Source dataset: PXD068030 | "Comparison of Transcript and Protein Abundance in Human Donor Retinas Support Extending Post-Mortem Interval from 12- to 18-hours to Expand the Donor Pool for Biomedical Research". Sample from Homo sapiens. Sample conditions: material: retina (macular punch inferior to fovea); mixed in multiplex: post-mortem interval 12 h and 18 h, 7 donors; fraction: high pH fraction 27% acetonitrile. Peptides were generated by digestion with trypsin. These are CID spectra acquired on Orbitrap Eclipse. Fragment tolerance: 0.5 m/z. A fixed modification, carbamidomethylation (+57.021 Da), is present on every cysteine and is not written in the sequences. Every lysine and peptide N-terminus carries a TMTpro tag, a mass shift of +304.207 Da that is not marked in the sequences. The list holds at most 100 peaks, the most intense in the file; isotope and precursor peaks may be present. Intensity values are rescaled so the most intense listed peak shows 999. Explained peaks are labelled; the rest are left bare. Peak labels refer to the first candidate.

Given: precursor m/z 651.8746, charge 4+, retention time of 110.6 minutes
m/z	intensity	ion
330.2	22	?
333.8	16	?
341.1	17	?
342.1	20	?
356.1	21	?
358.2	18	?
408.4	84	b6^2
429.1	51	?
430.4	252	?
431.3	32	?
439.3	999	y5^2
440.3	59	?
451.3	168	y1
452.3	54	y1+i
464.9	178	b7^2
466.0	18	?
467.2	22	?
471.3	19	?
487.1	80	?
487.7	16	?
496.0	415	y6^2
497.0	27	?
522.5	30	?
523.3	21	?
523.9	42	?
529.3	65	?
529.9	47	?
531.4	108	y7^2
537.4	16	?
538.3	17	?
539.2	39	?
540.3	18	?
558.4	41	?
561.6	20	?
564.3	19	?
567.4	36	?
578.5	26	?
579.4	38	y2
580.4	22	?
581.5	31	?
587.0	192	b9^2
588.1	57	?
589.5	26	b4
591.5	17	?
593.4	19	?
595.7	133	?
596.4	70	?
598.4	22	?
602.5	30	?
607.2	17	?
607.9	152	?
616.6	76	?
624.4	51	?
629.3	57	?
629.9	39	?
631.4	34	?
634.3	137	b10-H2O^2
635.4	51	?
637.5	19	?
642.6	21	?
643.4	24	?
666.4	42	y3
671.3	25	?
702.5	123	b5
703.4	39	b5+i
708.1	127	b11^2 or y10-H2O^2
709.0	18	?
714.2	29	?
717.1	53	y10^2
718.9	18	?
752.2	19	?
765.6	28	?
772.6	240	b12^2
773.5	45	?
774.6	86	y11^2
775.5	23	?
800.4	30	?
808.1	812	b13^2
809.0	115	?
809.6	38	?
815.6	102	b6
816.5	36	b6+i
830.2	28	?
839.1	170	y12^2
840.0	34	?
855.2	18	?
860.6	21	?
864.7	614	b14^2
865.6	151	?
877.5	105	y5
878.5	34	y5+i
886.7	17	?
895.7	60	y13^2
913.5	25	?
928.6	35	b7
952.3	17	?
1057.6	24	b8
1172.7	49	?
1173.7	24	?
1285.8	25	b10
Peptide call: GLGGILLEDIEEALPNSQK
Estimated confidence: 99%
Chemical formula: C103[13C]14H196N24[15N]4O37
Calculated mass: 2603.4667 Da
Matched intensity: 64%
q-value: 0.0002
Protein: Transcription initiation factor IIE subunit beta (GTF2E2, P29084)
Organism: Homo sapiens
Measured neutral mass: 2603.469 Da